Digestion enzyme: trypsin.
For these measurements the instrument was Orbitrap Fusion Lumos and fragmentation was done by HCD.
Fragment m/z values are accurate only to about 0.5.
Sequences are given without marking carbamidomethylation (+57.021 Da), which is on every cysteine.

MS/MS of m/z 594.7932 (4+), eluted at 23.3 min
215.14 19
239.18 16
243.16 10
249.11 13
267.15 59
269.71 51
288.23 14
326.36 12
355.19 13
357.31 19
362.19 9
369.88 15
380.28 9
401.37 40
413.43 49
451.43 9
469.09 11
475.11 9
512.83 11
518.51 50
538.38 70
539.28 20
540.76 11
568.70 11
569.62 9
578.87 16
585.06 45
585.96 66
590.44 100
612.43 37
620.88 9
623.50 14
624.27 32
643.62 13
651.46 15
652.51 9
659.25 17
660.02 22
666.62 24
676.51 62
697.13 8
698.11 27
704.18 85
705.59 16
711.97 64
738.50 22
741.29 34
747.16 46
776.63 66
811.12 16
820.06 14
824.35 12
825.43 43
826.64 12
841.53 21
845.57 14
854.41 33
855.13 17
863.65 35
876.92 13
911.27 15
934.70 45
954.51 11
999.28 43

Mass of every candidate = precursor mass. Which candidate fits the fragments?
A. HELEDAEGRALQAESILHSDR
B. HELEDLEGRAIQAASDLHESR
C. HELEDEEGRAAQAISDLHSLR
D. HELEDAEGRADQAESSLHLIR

The peptide is HELEDAEGRADQAESSLHLIR (D).

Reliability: 0.99
Ions assigned: 590.44 p-H2O++++; 704.18 y19+++; 538.38 y4; 776.63 b14++; 711.97 b13++; 676.51 b12++; 267.15 b2; 269.71 y4++; 747.16 y20+++; 934.70 y17++; 585.06 y16+++; 999.28 y18++; 825.43 y7; 401.37 y3; 612.43 b11++; 863.65 b16++; 624.27 b5; 738.50 y6; 841.53 y15++; 539.28 y4 13C; 239.18 a2; 651.46 y5; 369.88 y6++; 820.06 b15++; 288.23 y2; 249.11 b2-H2O; 876.92 y16++; 326.36 y5++; 824.35 b7; 954.51 y8; 380.28 b3; 362.19 b3-H2O